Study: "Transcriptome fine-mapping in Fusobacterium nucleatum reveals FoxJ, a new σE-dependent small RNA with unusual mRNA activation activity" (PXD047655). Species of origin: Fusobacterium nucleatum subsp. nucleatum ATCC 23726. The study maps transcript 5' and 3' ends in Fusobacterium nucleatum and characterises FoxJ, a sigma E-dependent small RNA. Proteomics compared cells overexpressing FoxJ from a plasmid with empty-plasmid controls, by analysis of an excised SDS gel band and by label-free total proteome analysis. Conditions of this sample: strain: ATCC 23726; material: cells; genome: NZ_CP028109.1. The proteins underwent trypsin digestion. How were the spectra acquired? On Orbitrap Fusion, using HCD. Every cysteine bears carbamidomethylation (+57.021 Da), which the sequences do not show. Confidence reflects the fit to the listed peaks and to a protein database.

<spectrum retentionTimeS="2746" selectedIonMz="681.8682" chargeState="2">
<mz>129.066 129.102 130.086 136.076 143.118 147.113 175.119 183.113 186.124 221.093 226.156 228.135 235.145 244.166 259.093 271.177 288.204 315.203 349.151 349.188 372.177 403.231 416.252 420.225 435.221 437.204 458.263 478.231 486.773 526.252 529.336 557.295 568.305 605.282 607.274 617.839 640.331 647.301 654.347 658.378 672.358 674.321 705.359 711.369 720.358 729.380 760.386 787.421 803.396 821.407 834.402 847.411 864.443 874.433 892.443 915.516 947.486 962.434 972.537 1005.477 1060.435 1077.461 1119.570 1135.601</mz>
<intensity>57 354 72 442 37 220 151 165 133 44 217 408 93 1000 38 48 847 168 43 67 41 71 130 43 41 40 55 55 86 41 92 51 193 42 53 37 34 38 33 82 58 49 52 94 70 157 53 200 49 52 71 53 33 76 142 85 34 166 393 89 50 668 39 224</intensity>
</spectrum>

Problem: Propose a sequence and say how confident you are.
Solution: {"GAVYGKEELTAPK": "99%"}

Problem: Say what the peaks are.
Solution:
- 129.066: b2
- 129.102: y1-H2O
- 130.086: y1-NH3
- 136.076: imm. Y
- 147.113: y1
- 186.124: internal-GK
- 226.156: y2-H2O
- 228.135: b3
- 244.166: y2
- 259.093: internal-EE
- 315.203: y3
- 349.188: internal-YGK
- 372.177: internal-EEL
- 416.252: y4
- 458.263: y8²⁺
- 478.231: internal-YGKE
- 486.773: y9²⁺
- 529.336: y5
- 568.305: y10²⁺
- 617.839: y11²⁺
- 658.378: y6
- 705.359: b7
- 787.421: y7
- 834.402: b8
- 915.516: y8
- 947.486: b9
- 972.537: y9
- 1119.570: b11
- 1135.601: y10
Probably mixed in: YGNNRIEDDIR [z=2] - y1 175.119, b2 221.093, y2 288.204, y3 403.231, b5 605.282, y5 647.301, y6 760.386, b7 847.411, b8 962.434, b9 1077.461